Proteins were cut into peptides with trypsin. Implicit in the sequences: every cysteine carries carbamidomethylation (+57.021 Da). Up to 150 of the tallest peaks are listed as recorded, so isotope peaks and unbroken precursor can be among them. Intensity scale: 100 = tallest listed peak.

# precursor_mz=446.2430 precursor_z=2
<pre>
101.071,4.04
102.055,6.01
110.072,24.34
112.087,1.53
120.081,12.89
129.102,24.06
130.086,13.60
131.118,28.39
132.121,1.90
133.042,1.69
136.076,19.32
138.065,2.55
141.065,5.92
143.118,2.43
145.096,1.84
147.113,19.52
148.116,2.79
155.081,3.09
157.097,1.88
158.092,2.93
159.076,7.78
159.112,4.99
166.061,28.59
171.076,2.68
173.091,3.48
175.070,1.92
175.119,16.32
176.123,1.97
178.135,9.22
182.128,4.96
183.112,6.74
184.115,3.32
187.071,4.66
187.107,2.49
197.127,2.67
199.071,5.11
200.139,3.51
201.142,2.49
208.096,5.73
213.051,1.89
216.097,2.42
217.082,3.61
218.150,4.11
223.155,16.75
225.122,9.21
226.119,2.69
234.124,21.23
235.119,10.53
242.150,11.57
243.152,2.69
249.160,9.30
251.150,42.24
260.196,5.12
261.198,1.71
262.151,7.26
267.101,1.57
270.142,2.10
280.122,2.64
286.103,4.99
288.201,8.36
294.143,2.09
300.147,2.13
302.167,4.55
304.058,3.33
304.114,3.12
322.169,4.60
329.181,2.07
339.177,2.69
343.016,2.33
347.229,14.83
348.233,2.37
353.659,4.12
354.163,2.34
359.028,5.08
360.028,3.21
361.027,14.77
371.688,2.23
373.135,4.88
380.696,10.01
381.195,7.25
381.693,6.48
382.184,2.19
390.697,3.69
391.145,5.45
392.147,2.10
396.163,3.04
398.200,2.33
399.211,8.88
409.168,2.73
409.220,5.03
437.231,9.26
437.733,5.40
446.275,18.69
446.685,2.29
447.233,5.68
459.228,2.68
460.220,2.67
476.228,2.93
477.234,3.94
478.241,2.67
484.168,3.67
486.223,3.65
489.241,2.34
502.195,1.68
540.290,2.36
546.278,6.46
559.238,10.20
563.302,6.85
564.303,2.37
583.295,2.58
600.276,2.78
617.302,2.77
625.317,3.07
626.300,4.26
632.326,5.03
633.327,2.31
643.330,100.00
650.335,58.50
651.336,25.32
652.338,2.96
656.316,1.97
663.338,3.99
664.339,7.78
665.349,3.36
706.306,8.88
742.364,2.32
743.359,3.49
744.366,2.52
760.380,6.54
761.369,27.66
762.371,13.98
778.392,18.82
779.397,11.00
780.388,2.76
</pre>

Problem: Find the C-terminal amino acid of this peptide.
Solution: Lysine, K.

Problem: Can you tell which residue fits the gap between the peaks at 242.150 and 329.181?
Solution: Difference 87.031, in line with serine (S) (residue mass 87.032).

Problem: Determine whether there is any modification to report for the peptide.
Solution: No modification to report.

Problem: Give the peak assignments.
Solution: 147.113 [y1]; 260.196 [y2]; 347.229 [y3]; 563.302 [y5]; 650.335 [y6]; 778.392 [y7]; 242.150 [b2]; 329.181 [b3]; 129.102 [y1-H2O]; 130.086 [y1-NH3]; 546.278 [y5-NH3]; 632.326 [y6-H2O]; 760.380 [y7-H2O]; 761.369 [y7-NH3]; 380.696 [y7-H2O 2+]; 225.122 [b2-NH3]; 398.200 [b4-H2O]; 286.103 [int. SSE-H2O]; 304.114 [int. SSE]; 391.145 [int. SSES]; 101.071 [immonium Q]; 102.055 [immonium E]; 148.116 [y1 M+1]; 243.152 [b2 M+1]; 261.198 [y2 M+1]; 348.233 [y3 M+1]; 381.195 [y7-H2O 2+ M+1]; 381.693 [y7-H2O 2+ M+2]; 392.147 [int. SSES M+1]; 564.303 [y5 M+1]; 633.327 [y6-H2O M+1]; 651.336 [y6 M+1]; 652.338 [y6 M+2]; 762.371 [y7-NH3 M+1]; 779.397 [y7 M+1]

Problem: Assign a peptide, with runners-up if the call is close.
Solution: IQSSESLK
Match probability: 98%

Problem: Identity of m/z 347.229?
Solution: That's y3 at m/z 347.229, in other words the last 3 residues (SLK), charge 1+.

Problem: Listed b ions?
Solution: b2 and b3.

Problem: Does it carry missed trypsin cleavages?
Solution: None.

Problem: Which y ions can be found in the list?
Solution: y1, y2, y3, y5, y6 and y7.